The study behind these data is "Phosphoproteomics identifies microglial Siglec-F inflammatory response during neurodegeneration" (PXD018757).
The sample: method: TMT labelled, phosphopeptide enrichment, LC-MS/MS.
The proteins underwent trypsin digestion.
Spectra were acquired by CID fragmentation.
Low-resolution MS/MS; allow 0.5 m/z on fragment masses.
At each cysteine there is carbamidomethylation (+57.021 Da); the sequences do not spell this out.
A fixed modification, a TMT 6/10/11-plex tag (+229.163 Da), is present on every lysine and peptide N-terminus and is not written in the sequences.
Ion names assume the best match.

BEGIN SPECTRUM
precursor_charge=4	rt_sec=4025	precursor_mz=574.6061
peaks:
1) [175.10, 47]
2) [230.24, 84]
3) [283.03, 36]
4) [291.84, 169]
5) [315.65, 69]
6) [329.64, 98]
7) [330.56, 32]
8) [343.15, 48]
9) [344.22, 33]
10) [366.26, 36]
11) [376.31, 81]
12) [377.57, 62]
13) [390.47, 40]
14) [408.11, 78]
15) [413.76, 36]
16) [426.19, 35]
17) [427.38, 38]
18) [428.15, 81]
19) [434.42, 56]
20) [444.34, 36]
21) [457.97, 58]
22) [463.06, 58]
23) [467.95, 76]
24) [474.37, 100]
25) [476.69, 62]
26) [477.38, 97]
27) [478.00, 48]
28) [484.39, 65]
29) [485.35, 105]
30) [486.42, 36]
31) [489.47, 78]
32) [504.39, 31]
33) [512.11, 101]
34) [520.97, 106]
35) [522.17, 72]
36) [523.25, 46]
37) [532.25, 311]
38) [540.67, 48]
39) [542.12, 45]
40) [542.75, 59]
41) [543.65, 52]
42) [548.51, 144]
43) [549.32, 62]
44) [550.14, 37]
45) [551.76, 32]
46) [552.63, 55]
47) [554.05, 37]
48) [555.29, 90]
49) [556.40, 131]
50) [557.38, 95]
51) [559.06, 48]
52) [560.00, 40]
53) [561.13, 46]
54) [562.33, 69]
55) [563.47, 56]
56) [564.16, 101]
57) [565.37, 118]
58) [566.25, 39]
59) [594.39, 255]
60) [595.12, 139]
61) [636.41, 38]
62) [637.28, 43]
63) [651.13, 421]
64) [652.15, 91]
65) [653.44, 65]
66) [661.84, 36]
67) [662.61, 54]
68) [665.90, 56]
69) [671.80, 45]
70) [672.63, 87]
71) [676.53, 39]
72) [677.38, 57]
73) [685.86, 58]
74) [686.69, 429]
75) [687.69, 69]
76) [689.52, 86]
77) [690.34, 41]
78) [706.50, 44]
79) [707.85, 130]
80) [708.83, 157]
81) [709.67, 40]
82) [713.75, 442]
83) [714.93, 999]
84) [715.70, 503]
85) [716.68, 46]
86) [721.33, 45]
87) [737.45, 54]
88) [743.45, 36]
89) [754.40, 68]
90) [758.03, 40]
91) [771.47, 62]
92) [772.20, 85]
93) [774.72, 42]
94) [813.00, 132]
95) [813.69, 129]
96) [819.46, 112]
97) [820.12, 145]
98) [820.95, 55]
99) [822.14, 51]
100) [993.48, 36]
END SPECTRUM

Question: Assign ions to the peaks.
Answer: 175.10 = y1 +R, 485.35 = y4 +PGR, 291.84 = y5(2+) +P, 653.44 = y6 +A, 754.40 = y7 +T, 555.29 = y11(2+), 819.46 = y16(2+), 329.64 = b2(2+) +AK, 428.15 = b4(2+) +PV, 477.38 = b5(2+) +V, 520.97 = b6(2+) +S, 594.39 = b7(2+) +F, 651.13 = b8(2+) +I, 686.69 = b9(2+) +A, 714.93 = b10(2+) +G, 707.85 = b17(3+), 565.37 = y5-NH3, 813.00 = b12-H2O(2+), 486.42 = y4+i, 566.25 = y5-NH3+i

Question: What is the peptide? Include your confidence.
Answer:
1. AKPVVSFIAGITAPPGRR - 99%

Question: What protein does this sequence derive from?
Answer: Succinate--CoA ligase [ADP/GDP-forming] subunit alpha, mitochondrial (Suclg1, Q9WUM5), residues 279 to 296.

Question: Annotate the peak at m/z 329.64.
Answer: Identity of m/z 329.64: b2(2+) - the first 2 residues (AK), charge 2+.

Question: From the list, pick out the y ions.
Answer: y1, y4, y5, y6, y7, y11 and y16.